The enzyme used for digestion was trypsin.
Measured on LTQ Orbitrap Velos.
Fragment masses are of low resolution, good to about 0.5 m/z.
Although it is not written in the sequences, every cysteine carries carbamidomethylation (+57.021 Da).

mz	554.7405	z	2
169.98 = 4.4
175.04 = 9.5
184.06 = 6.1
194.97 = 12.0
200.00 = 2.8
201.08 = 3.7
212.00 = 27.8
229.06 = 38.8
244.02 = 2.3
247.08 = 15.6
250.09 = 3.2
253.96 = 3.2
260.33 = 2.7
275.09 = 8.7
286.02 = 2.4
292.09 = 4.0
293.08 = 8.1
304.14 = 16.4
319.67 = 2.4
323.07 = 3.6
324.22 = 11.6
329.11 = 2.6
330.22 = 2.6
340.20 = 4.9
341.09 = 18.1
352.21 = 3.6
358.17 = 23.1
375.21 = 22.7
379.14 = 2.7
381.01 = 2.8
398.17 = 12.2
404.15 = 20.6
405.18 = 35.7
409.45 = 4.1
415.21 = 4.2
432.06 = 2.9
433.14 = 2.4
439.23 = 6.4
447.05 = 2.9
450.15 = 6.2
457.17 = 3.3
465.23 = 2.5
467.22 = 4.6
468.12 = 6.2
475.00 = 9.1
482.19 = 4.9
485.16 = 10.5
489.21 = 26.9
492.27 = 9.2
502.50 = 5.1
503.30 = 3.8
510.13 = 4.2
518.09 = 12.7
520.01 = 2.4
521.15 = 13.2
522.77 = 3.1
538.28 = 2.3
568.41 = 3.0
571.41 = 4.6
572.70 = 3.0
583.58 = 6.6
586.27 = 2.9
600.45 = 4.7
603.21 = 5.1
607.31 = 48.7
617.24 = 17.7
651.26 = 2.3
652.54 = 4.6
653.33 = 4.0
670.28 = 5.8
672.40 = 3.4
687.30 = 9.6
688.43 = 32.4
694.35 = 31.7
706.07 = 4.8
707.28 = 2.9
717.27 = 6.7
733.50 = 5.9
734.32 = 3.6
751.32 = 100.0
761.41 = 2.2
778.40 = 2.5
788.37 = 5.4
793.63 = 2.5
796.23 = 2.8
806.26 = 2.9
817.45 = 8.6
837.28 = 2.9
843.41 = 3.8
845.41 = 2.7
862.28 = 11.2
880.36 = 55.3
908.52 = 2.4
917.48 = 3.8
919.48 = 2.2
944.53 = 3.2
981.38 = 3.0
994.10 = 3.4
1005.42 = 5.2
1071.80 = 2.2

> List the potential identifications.
NNEGSAMTER
Est. probability: 99%

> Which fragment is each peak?
751.32 y7+ | 880.36 y8+ | 607.31 y5+ | 229.06 b2+ | 405.18 y3+ | 694.35 y6+ | 212.00 b2-NH3+ | 358.17 b3+ | 341.09 b3-NH3+ | 304.14 y2+ | 398.17 b4-NH3+ | 862.28 y8-H2O+ | 485.16 b5-NH3+ | 687.30 b7-NH3+ | 175.04 y1+ | 340.20 b3-H2O+ | 415.21 b4+ | 201.08 a2+

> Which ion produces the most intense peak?
The peak at m/z 751.32 is y7+: the last 7 residues (GSAMTER), charge 1+.